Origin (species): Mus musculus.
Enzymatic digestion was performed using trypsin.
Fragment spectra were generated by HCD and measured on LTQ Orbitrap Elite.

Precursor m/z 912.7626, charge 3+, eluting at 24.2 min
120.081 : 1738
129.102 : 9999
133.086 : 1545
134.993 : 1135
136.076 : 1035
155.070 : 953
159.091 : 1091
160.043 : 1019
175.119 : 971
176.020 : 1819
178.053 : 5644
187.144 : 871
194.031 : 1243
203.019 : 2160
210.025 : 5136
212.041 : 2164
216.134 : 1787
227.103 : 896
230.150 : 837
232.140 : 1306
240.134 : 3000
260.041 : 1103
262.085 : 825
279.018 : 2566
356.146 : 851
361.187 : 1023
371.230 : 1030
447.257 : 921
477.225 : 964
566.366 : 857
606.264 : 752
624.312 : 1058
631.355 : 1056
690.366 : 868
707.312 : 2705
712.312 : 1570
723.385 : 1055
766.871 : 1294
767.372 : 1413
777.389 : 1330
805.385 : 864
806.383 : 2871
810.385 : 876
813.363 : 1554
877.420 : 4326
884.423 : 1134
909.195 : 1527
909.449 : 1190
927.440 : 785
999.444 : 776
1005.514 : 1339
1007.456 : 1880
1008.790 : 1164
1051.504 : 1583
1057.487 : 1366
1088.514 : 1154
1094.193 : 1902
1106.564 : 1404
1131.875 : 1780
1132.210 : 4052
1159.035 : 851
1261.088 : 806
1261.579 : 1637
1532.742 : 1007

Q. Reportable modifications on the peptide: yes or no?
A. Yes, this peptide carries carbamidomethylation on C8.

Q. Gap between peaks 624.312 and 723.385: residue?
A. The gap comes to 99.073. The residue that fits is valine (V), residue mass 99.068.

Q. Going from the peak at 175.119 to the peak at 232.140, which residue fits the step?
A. The difference is 57.021, which corresponds to glycine (G), residue mass 57.021.

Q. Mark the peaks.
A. y8+ 877.420 | y7+ 806.383 | y6+ 707.312 | y18++ 1007.456 | b2+ 216.134 | F immonium 120.081 | y23++ M+1 1261.579 | y14++ M+1 767.372 | y10+ 1106.564 | b20-NH3++ 1057.487 | y9+ 1005.514 | y2+ 232.140 | y14++ 766.871 | b6+ 624.312 | b7+ 723.385 | y14+ 1532.742 | y1+ 175.119 | y4+ 477.225 | y15++ 810.385 | internal PEE 356.146 | y21++ 1159.035 | y23++ 1261.088 | y17++ 927.440 | y5+ 606.264

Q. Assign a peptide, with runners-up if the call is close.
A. SKGFGFVC(cam)FSSPEEATKAVTEMNGR - 99%

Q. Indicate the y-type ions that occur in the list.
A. y1, y2, y4, y5, y6, y7, y8, y9, y10, y14, y15, y17, y18, y21 and y23.

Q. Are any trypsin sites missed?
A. 2, namely after K2 and K17.

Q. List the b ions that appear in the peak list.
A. b2, b6 and b7.